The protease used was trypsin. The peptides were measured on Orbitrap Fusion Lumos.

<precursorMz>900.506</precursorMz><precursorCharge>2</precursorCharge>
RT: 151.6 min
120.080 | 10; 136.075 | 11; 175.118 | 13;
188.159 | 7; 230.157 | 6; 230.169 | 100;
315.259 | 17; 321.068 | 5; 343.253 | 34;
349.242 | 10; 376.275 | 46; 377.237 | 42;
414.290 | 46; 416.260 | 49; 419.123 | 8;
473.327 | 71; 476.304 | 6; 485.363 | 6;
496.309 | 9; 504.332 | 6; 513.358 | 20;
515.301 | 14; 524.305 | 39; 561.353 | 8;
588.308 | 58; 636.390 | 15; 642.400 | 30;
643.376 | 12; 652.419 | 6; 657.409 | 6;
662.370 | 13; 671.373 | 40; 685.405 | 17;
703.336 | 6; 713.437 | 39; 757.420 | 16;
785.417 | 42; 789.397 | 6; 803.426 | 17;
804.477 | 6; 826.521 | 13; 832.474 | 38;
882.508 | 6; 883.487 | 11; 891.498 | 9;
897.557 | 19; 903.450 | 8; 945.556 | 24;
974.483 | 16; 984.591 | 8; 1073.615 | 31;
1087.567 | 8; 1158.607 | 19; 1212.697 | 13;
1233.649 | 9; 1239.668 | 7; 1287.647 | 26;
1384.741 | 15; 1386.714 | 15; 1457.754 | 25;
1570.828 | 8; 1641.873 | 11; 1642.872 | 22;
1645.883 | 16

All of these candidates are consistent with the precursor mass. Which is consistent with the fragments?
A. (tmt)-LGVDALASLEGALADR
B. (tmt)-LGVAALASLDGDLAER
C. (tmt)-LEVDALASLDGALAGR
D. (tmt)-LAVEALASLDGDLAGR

D.

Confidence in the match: 99%
Peak annotations: 230.169 is whole tag | 588.308 is y6 | 416.260 is y4 | 414.290 is b2 | 713.437 is b5 | 343.253 is b1 | 642.400 is b4 | 1287.647 is y13 | 1457.754 is y15 | 513.358 is b3 | 897.557 is b7 | 1158.607 is y12 | 315.259 is a1 | 974.483 is y10 | 1386.714 is y14 | 1384.741 is b12 | 1212.697 is b10 | 826.521 is b6 | 175.118 is y1 | 891.498 is parent-H2O^2 | 984.591 is b8 | 903.450 is y9 | 1087.567 is y11 | 485.363 is a3 | 703.336 is y7
Probable second peptide in the scan: (tmt)-LGDGLFLQC(cam)C(cam)EEVAELYPK(tmt), charge 3, m/z 900.47; its peaks: 376.275 is y1 | 473.327 is y2 | 515.301 is b3 | 636.390 is y3 | 685.405 is b5 | 832.474 is b6 | 945.556 is b7 | 1073.615 is b8 | 1233.649 is b9